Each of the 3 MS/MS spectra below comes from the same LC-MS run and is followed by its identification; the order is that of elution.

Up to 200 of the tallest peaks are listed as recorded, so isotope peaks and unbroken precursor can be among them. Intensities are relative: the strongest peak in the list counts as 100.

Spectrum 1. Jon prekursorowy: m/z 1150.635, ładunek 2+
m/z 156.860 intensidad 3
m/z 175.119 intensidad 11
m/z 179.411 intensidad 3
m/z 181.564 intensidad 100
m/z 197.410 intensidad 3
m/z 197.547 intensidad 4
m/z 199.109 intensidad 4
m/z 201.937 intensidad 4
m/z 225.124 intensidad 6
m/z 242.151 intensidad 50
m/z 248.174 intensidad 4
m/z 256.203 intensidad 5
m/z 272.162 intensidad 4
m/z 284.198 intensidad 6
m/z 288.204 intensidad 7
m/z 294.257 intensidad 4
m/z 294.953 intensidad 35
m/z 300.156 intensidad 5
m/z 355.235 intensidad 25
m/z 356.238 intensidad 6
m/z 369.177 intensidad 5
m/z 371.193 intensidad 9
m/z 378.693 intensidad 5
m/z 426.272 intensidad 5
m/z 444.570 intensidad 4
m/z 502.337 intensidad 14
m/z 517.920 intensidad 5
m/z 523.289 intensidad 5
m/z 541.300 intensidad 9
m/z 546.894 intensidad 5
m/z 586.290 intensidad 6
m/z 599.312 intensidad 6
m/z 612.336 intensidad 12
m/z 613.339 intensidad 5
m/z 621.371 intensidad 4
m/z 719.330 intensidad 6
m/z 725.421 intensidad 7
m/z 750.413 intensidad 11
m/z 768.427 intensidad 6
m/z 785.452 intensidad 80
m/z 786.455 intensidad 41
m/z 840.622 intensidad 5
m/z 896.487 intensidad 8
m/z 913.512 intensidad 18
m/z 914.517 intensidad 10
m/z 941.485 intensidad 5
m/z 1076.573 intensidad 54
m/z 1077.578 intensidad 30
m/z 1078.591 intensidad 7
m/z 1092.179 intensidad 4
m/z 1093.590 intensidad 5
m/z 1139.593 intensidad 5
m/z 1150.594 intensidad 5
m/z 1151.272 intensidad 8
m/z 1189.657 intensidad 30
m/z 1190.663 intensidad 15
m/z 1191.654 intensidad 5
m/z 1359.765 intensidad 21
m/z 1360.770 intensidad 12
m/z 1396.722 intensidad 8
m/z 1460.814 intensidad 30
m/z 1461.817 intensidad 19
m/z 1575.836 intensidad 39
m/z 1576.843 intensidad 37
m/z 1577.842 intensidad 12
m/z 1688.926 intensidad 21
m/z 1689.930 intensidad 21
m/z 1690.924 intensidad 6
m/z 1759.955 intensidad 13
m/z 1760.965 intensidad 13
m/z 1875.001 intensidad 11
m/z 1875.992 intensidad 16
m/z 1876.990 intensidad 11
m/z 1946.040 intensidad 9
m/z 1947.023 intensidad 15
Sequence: AK[Acetyl]LADALDTK[Acetyl]IYQPGETIIR (confidence 0.90)
Modifications: acetylation on K2 and acetylation on K10 | Formula: C103H170N26O33 | Bonds covered: 15 of 19 | Residues whose order the peaks leave open: A1-K2, P14-E16, T17-I18
Identified fragments: 175.119 [y1], 225.124 [b2-NH3], 242.151 [b2], 256.203 [int(K[Acetyl]L-CO)], 272.162 [int(TK[Acetyl])], 284.198 [int(K[Acetyl]L)], 288.204 [y2], 300.156 [int(LAD)], 355.235 [b3], 356.238 [b3 M+1], 371.193 [int(LADA)], 426.272 [b4], 502.337 [y4], 523.289 [b5-H2O], 541.300 [b5], 612.336 [b6], 613.339 [b6 M+1], 725.421 [b7], 768.427 [y7-NH3], 785.452 [y7], 786.455 [y7 M+1], 896.487 [y8-NH3], 913.512 [y8], 914.517 [y8 M+1], 1076.573 [y9], 1077.578 [y9 M+1], 1093.590 [b10-H2O], 1189.657 [y10], 1190.663 [y10 M+1], 1359.765 [y11], 1360.770 [y11 M+1], 1460.814 [y12], 1461.817 [y12 M+1], 1575.836 [y13], 1576.843 [y13 M+1], 1577.842 [y13 M+2], 1688.926 [y14], 1689.930 [y14 M+1], 1690.924 [y14 M+2], 1759.955 [y15], 1760.965 [y15 M+1], 1875.001 [y16], 1875.992 [y16 M+1], 1876.990 [y16 M+2], 1946.040 [y17]

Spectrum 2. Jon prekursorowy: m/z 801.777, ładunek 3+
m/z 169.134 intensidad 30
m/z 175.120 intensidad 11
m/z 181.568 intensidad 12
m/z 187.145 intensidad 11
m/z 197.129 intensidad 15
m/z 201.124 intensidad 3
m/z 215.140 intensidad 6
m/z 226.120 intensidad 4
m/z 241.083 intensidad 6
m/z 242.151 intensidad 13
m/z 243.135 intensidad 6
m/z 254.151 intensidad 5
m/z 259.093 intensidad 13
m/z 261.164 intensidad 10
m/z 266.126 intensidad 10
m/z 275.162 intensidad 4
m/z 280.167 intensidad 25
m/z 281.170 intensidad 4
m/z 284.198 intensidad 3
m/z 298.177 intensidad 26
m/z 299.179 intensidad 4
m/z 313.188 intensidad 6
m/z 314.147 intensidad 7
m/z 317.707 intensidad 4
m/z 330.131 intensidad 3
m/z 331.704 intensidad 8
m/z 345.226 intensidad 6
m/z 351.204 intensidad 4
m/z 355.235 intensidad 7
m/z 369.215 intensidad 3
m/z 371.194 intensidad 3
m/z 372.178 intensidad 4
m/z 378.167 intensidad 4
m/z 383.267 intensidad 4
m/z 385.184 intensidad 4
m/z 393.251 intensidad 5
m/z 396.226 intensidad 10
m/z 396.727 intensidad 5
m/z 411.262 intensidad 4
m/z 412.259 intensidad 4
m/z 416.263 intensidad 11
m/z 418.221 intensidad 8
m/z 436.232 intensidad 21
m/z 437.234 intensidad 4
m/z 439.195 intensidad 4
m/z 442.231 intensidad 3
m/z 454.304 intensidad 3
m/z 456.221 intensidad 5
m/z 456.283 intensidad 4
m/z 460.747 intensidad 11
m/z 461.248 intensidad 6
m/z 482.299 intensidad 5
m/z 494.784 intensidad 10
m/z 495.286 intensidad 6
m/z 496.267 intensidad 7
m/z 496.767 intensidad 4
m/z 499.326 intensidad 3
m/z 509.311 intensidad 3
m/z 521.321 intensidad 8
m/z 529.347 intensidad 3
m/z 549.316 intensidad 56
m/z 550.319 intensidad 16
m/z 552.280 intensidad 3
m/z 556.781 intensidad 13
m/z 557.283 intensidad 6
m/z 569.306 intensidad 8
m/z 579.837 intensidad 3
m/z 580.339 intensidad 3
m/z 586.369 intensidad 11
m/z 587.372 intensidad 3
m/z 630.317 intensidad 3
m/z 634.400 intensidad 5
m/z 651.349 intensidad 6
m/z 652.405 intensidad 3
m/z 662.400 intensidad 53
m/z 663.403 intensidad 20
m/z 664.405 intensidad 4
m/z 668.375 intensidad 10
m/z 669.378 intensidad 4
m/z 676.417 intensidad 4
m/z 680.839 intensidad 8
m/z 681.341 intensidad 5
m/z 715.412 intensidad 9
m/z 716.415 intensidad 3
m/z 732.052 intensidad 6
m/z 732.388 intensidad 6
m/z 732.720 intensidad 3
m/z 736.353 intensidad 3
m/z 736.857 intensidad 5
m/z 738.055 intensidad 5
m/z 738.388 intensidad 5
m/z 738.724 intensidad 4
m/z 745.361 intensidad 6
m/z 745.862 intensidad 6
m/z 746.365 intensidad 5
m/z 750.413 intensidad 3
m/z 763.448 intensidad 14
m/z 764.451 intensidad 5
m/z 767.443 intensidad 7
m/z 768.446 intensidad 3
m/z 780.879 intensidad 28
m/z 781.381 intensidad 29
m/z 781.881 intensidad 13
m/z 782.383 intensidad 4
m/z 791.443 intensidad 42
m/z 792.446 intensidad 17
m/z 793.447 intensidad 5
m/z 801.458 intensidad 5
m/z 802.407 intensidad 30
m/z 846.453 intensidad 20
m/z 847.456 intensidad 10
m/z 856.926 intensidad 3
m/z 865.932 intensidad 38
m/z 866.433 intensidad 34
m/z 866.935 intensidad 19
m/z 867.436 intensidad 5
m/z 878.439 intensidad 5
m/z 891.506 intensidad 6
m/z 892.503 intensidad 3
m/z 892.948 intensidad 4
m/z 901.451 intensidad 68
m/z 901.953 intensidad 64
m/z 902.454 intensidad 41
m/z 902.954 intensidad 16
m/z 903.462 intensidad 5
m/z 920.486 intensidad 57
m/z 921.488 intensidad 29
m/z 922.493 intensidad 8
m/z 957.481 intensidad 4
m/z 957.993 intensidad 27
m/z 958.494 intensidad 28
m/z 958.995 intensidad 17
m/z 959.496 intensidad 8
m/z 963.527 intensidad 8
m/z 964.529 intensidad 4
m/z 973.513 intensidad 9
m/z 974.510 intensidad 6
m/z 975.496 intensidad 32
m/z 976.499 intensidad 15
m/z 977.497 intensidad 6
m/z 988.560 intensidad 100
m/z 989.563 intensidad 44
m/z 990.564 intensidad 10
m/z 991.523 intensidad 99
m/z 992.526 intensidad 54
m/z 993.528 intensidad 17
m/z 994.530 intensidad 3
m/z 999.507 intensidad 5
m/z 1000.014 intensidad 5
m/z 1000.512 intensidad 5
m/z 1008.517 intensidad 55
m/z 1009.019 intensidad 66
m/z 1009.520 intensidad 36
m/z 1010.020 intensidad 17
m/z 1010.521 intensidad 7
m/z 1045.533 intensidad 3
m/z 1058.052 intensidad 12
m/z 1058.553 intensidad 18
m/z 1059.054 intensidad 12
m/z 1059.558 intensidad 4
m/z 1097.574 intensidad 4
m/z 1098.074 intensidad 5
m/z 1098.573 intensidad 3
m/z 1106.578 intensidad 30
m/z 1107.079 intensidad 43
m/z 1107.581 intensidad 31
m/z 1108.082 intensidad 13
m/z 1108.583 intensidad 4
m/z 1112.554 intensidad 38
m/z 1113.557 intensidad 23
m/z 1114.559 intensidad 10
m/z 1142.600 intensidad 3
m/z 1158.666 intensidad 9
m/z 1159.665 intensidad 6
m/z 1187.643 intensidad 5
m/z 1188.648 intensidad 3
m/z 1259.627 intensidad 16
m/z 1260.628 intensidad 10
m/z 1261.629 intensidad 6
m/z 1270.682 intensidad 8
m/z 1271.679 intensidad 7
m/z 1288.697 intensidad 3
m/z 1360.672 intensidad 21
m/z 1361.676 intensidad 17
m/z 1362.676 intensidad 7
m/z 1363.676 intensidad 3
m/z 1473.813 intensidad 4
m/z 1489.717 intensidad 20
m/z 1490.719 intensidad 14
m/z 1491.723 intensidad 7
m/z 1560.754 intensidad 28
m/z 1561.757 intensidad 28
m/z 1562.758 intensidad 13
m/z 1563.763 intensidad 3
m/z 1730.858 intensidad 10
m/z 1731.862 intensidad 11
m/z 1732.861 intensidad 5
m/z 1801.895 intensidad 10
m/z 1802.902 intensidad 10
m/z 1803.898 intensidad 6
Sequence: NAQAALVVYDVTK[Acetyl]PQSFIK[Acetyl]AR (confidence 0.90)
Modifications: acetylation on K13 and acetylation on K19 | Formula: C109H175N29O32 | Bonds covered: 16 of 20 | Residues whose order the peaks leave open: N1-Q3, V11-T12, K19-A20
Identified fragments: 175.120 [y1], 314.147 [b3], 385.184 [b4], 416.263 [y3], 439.195 [b5-NH3], 456.221 [b5], 494.784 [y8^2+], 495.286 [y8^2+ M+1], 529.347 [y4], 552.280 [b6-NH3], 569.306 [b6], 579.837 [y9^2+], 580.339 [y9^2+ M+1], 651.349 [b7-NH3], 668.375 [b7], 669.378 [b7 M+1], 676.417 [y5], 750.413 [b8-NH3], 763.448 [y6], 764.451 [y6 M+1], 767.443 [b8], 768.446 [b8 M+1], 891.506 [y7], 892.503 [y7 M+1], 988.560 [y8], 989.563 [y8 M+1], 990.564 [y8 M+2], 1045.533 [b10], 1158.666 [y9], 1159.665 [y9 M+1], 1473.813 [y12]

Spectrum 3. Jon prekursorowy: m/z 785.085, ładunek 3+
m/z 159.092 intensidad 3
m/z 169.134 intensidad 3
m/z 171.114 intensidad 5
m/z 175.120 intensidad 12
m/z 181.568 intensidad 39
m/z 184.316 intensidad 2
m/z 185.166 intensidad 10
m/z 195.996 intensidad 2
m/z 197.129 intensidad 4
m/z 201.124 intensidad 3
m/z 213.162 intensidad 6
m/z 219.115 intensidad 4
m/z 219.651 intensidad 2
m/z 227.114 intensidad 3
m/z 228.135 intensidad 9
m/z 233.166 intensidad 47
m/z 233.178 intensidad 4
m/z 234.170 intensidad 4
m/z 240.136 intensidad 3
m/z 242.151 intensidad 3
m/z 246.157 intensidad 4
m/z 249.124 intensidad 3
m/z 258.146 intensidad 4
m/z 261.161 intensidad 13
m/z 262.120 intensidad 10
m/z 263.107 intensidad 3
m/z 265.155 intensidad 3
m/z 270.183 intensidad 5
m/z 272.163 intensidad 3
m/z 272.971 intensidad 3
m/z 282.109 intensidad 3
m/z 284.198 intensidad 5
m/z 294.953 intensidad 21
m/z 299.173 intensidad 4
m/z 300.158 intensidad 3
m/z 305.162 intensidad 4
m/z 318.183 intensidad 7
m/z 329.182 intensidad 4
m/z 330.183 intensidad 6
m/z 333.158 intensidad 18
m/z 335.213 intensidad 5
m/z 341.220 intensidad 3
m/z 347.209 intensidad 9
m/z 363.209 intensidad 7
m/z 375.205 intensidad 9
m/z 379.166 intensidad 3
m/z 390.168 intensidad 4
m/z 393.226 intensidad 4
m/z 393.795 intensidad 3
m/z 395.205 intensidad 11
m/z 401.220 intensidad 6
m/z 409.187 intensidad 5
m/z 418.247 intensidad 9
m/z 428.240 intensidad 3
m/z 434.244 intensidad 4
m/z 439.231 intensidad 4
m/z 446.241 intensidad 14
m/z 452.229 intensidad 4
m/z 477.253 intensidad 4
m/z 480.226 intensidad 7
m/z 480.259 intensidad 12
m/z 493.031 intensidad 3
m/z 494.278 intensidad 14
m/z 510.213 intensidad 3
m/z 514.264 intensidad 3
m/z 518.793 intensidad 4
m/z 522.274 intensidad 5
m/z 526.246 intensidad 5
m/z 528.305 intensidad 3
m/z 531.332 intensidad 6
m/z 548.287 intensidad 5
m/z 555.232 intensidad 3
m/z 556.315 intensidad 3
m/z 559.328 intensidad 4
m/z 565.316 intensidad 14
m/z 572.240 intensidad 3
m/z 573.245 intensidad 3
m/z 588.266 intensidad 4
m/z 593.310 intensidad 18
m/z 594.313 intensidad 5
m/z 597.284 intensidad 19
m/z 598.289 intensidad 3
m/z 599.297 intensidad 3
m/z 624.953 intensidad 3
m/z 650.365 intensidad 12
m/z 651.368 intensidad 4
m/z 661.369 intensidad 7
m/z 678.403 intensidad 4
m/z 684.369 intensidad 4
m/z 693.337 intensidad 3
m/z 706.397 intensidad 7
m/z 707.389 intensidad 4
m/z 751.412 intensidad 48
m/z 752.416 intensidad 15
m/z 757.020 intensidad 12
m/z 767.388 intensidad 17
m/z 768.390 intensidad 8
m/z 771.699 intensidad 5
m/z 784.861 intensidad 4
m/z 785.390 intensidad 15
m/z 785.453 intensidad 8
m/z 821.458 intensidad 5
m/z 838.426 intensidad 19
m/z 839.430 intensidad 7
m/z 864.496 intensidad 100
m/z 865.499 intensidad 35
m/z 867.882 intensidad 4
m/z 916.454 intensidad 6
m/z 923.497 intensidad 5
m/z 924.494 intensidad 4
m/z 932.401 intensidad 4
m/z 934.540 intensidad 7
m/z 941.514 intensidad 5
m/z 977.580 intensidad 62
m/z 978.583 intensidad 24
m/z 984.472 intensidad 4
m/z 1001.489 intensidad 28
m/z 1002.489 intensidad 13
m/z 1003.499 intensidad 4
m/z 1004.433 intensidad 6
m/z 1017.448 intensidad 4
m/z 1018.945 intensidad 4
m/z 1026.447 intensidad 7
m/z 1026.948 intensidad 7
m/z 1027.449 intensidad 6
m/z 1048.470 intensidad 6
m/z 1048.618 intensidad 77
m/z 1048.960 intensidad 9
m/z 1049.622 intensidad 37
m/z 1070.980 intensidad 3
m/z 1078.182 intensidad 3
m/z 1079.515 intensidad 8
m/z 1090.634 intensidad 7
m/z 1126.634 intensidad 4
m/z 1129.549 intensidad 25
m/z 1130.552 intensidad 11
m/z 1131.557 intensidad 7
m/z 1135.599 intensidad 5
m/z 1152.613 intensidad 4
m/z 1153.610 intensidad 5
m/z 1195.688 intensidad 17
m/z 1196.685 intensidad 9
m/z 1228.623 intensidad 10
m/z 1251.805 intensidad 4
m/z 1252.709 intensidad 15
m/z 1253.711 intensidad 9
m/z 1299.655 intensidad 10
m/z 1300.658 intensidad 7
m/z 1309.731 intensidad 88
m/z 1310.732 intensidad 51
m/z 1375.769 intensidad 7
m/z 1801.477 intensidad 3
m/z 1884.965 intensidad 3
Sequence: VAISGAAGGLGSLAVQYAK[Acetyl]AMGYR (confidence 0.99)
Modifications: acetylation on K19 | Formula: C104H169N29O31S | Bonds covered: 14 of 23 | Residues whose order the peaks leave open: V1-A2, S4-G9, L10-S12, G22-Y23
Identified fragments: 171.114 [b2], 175.120 [y1], 284.198 [b3], 395.205 [y3], 526.246 [y4], 597.284 [y5], 598.289 [y5 M+1], 684.369 [b9], 767.388 [y6], 768.390 [y6 M+1], 838.426 [y7], 839.430 [y7 M+1], 923.497 [b12-H2O], 924.494 [b12-H2O M+1], 941.514 [b12], 984.472 [y8-NH3], 1001.489 [y8], 1002.489 [y8 M+1], 1003.499 [y8 M+2], 1129.549 [y9], 1130.552 [y9 M+1], 1131.557 [y9 M+2], 1228.623 [y10], 1299.655 [y11], 1300.658 [y11 M+1]

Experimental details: Species: Saccharomyces cerevisiae. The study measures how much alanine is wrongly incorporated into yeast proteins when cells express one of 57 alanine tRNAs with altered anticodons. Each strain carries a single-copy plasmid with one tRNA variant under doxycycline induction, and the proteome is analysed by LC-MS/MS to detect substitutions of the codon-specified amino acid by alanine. The sample: material: cells; medium: medium lacking leucine and uracil. Proteins were proteolysed with trypsin. Acquisition details: instrument Orbitrap Eclipse, fragmentation HCD.